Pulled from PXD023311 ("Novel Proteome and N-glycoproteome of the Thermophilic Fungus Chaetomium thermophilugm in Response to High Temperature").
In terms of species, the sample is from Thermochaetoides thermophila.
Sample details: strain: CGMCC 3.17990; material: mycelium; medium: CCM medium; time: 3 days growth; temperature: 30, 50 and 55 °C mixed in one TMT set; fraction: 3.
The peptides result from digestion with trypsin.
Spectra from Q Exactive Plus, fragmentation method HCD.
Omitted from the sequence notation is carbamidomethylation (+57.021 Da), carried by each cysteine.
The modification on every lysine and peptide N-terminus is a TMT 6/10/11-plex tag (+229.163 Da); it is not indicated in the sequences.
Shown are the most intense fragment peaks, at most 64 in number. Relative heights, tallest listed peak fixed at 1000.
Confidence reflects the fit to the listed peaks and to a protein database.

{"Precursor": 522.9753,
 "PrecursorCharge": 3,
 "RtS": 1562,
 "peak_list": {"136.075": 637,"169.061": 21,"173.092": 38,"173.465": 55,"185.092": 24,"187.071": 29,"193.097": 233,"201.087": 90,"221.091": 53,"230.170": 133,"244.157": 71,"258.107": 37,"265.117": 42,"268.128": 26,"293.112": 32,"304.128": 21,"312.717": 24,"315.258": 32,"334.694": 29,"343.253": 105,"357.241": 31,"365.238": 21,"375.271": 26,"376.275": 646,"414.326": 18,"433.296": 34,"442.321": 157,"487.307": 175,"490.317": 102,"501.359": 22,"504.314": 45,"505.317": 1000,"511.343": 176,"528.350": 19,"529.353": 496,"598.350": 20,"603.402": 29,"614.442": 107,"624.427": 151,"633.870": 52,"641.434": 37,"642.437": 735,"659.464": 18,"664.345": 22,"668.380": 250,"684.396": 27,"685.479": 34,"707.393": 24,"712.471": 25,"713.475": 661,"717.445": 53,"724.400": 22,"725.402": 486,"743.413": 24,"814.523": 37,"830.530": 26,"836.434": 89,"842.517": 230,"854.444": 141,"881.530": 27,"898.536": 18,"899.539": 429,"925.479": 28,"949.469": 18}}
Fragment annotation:
y1 376.275
y2 505.317
y3 668.380
y3 2+ 334.694
y4 725.402
y5 854.444
y6 925.479
b1 343.253
b2 442.321
b3 529.353
b4 642.437
b5 713.475
b6 842.517
b7 899.539
y2-H2O 487.307
y2-H2O 2+ 244.157
y4-H2O 707.393
y5-H2O 836.434
b3-H2O 511.343
b4-H2O 624.427
b7-H2O 881.530
a1 315.258
a2 414.326
a3 501.359
a4 614.442
a5 685.479
a6 814.523
int. EG-H2O 169.061
int. AE-CO 173.092
int. EG 187.071
int. GY-CO 193.097
int. AE 201.087
int. GY 221.091
int. AEG 258.107
int. YE-CO 265.117
int. YE 293.112
Y immonium 136.075
whole tag 230.170
Best hit: LVSLAEGYEK
Assignment confidence: confident, 99%
Molecular formula: C66[13C]8H121N13[15N]2O21; Mass error: -1.9 ppm; Explained intensity: 90%; Cleavages seen: 9 of 9; Source protein: 26S proteasome regulatory subunit rpn11-like protein (CTHT_0055580, G0SC18); Measured neutral mass: 1565.904 Da